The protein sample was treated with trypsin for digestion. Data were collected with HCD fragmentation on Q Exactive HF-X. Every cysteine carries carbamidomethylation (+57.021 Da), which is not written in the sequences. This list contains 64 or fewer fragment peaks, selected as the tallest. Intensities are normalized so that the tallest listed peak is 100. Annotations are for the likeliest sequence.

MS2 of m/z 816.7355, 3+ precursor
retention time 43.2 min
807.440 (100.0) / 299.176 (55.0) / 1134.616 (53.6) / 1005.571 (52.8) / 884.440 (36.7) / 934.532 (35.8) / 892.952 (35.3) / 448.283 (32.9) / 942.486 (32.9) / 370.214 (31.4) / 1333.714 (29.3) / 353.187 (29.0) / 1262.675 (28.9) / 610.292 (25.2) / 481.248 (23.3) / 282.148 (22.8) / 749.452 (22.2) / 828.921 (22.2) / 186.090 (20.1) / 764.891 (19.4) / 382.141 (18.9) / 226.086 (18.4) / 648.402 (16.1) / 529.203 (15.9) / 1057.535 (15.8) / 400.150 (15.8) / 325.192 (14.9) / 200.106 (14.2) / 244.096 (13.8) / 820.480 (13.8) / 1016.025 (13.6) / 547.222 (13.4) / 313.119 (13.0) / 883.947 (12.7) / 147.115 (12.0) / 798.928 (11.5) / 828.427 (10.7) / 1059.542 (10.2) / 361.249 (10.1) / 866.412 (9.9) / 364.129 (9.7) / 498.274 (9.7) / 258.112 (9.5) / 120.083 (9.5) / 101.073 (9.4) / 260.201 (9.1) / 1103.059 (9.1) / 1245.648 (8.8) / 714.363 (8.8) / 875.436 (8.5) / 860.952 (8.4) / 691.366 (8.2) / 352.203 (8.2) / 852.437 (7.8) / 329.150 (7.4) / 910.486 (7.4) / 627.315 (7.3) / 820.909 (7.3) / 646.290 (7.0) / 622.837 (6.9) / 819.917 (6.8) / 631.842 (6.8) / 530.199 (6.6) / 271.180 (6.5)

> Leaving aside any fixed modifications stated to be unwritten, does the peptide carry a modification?
Yes, specifically oxidation on M19.

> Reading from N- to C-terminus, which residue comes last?
Arginine [R].

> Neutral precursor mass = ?
2447.185 Da, from (m/z − 1.00728) × 3.

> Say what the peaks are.
691.366,y(6)
828.427,y(7)
1057.535,y(10)
714.363,y(13)++
764.891,y(14)++
828.921,y(15)++
892.952,y(16)++
942.486,y(17)++
1016.025,y(18)++
1059.542,y(19)++
1103.059,y(20)++
244.096,b(2)
819.917,y(15)-H2O++
860.952,y(16)-CH4SO++
883.947,y(16)-H2O++
884.440,y(16)-NH3++
910.486,y(17)-CH4SO++
226.086,b(2)-H2O
313.119,b(3)-H2O
400.150,b(4)-H2O
547.222,b(5)-H2O
646.290,b(6)-H2O
299.176,int(QLG)
101.073,imm(Q)
120.083,imm(F)

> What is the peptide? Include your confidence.
ENSSFVQQTEQLGTAHAVM[Oxidation]QAR - 0.99

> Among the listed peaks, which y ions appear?
y6, y7, y10, y13, y14, y15, y16, y17, y18, y19 and y20.